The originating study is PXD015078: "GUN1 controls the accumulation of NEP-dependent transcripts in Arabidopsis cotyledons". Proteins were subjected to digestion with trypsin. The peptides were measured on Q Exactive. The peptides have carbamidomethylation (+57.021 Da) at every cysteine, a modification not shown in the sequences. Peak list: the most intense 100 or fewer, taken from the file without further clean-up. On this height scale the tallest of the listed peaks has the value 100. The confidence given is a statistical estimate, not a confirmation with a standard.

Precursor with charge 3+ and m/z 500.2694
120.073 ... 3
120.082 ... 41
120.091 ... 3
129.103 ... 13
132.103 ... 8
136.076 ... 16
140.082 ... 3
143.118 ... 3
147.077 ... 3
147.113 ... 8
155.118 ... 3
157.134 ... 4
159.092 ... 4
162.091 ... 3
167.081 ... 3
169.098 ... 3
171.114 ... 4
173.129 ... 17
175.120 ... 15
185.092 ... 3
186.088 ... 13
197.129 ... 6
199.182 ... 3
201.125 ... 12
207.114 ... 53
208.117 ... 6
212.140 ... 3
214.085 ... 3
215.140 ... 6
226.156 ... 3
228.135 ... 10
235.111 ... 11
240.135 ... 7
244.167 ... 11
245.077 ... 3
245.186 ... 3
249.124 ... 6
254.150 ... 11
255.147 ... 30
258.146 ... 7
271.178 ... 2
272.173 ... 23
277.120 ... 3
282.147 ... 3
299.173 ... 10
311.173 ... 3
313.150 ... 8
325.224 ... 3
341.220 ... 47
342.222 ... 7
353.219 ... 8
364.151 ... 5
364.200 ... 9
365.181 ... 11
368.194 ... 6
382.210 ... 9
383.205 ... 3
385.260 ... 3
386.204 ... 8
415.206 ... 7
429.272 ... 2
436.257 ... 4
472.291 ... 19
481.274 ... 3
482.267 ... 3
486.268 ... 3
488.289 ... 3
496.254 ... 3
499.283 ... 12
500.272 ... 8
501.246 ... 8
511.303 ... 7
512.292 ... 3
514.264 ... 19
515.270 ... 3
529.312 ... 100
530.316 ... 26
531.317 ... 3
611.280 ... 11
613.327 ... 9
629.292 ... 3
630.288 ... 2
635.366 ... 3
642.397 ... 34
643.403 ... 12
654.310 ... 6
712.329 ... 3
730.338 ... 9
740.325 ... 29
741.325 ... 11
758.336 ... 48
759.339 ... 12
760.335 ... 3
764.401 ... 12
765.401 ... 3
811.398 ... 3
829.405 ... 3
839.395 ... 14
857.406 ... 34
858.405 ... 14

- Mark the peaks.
  y_1 at 175.12; y_2 at 272.17; y_3 at 385.26; y_4 at 472.29; y_5 at 529.31; y_6 at 642.40; b_2 at 245.08; b_4 at 514.26; b_5 at 629.29; b_6 at 758.34; b_7 at 857.41; y_2-NH3 at 255.15; y_4-NH3++ at 228.14; y_5-H2O at 511.30; b_4-H2O at 496.25; b_4-NH3++ at 249.12; b_5-H2O at 611.28; b_6-H2O at 740.33; b_7-H2O at 839.40; a_4 at 486.27; a_6 at 730.34; a_7 at 829.41; precursor+++ at 500.27; LG-CO internal at 143.12; LG internal at 171.11; SI-CO internal at 173.13; SI internal at 201.13; LGS-H2O internal at 240.14; LGS internal at 258.15; b_4 M+1 at 515.27; y_5 M+1 at 530.32; y_5 M+2 at 531.32; y_6 M+1 at 643.40; b_6-H2O M+1 at 741.33; b_6 M+1 at 759.34; b_7 M+1 at 858.41

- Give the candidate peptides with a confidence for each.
  #1 EDLRDEVLGSIPR, 99%

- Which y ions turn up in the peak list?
  y1, y2, y3, y4, y5 and y6.

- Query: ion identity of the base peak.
  You are looking at y_5 at m/z 529.312, which corresponds to the last 5 residues (GSIPR), charge 1+.

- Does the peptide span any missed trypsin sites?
  1 (after R4).